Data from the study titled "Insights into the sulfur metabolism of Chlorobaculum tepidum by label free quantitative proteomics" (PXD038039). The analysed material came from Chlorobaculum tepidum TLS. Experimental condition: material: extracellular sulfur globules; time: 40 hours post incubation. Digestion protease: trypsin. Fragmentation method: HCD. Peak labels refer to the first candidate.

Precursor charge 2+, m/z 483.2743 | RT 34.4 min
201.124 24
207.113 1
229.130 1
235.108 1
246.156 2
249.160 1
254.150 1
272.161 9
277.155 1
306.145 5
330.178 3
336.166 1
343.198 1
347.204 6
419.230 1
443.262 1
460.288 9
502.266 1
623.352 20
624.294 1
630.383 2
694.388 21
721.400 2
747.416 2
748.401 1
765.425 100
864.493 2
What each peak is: 201.124: b2; 207.113: internal AY-CO; 229.130: y2-NH3; 235.108: internal AY; 246.156: y2; 249.160: internal YL-CO; 254.150: b3-H2O; 272.161: b3; 277.155: internal YL; 306.145: internal AAY; 330.178: y3-NH3; 343.198: b4; 347.204: y3; 419.230: internal AAYL; 443.262: y4-NH3; 460.288: y4; 623.352: y5; 694.388: y6; 747.416: y7-H2O; 748.401: y7-NH3; 765.425: y7; 864.493: y8
Putative IDs:
  TVAAYLTAR, 99%
Molecular formula: C43H72N12O13 | Monoisotopic mass: 964.5342 Da | Explained intensity: 97% | Bonds covered: 7 of 8 | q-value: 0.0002 | Source protein: Ribonuclease R (rnr, Q8KF23) | Location: 453-461 | Species: Chlorobaculum tepidum | Measured neutral mass: 964.534 Da